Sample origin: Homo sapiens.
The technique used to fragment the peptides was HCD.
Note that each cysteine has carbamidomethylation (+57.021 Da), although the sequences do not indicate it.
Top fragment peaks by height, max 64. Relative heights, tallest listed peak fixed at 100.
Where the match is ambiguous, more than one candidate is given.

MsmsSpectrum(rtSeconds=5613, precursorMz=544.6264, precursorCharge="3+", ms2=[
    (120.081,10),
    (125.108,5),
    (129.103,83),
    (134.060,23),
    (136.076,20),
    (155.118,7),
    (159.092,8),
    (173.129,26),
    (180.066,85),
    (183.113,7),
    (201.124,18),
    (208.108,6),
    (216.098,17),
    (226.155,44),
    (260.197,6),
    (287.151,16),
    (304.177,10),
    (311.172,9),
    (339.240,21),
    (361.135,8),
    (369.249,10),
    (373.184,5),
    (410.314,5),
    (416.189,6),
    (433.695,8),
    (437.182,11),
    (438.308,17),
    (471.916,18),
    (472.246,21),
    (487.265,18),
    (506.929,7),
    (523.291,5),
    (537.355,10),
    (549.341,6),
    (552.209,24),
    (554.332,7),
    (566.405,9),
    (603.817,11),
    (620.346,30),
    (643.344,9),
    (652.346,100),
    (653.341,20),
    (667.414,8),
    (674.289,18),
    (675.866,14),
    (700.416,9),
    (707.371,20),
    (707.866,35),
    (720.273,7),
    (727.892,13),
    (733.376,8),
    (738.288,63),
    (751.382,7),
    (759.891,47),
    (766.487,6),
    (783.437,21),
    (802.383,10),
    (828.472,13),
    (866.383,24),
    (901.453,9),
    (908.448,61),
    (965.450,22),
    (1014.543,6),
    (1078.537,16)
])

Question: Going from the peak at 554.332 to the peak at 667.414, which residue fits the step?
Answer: The difference is 113.082, which corresponds to leucine or isoleucine (L/I), residue mass 113.084.

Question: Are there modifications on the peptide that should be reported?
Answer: Yes, namely oxidation on M13.

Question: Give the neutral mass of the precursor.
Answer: M = (m/z − 1.00728) × 3 = 1630.857 Da.

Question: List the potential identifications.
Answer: LSQPKIVKWDRDM[Oxidation]
Chance of being right: 0.99
Not ruled out: -

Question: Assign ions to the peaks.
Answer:
652.35	y10++
738.29	y5
759.89	y12++
226.16	int. PK
707.87	y11-NH3++
620.35	y10-CH4SO++
173.13	a2
866.38	y6
552.21	y4
965.45	y7
339.24	int. PKI
707.37	y11-H2O++
674.29	y5-CH4SO
201.12	b2
438.31	int. PKIV
216.10	int. SQ
1078.54	y8
727.89	y12-CH4SO++
437.18	y3
603.82	y9++
802.38	y6-CH4SO
643.34	y10-H2O++
566.41	int. PKIVK
311.17	b3-H2O
901.45	y7-CH4SO
667.41	b6
361.14	y5-NH3++
433.70	y6++
159.09	Imm-W
751.38	y12-NH3++
506.93	y12+++
554.33	b5
183.11	b2-H2O
720.27	y5-H2O
1014.54	y8-CH4SO
766.49	b7
373.18	y3-CH4SO
523.29	p-CH4SO+++